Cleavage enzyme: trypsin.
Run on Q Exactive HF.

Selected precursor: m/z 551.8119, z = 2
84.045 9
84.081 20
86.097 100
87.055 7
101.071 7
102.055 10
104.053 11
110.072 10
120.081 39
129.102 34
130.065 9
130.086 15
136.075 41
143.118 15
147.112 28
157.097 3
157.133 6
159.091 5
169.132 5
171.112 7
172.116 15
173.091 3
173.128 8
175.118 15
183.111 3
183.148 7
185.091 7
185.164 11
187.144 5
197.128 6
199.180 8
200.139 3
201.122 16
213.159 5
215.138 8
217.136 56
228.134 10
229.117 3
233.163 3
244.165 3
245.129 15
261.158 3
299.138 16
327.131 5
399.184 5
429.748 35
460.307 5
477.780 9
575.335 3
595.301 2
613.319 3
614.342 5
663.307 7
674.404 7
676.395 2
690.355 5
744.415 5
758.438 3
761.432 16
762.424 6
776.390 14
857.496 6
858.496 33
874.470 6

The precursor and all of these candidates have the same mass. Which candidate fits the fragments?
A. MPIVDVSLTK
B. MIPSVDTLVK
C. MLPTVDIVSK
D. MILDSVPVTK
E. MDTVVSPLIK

(B)
Per candidate, the matched b and y ions number 2 for A, 8 for B, 5 for C, 4 for D and 1 for E.

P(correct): 0.99
Ions assigned: imm. K-NH3 (84.08), imm. L/I (86.10), imm. M (104.05), y1-H2O+ (129.10), y1-NH3+ (130.09), y1+ (147.11), PS-CO internal (157.10), PS internal (185.09), LV-CO internal (185.16), TL-CO internal (187.14), TL-H2O internal (197.13), LV internal (213.16), TL internal (215.14), a2+ (217.14), b2+ (245.13), PSVD internal (399.18), y8++ (429.75), y4+ (460.31), y9-NH3++ (477.78), y5+ (575.34), y6+ (674.40), y7-NH3+ (744.42), y7+ (761.43), y8+ (858.50)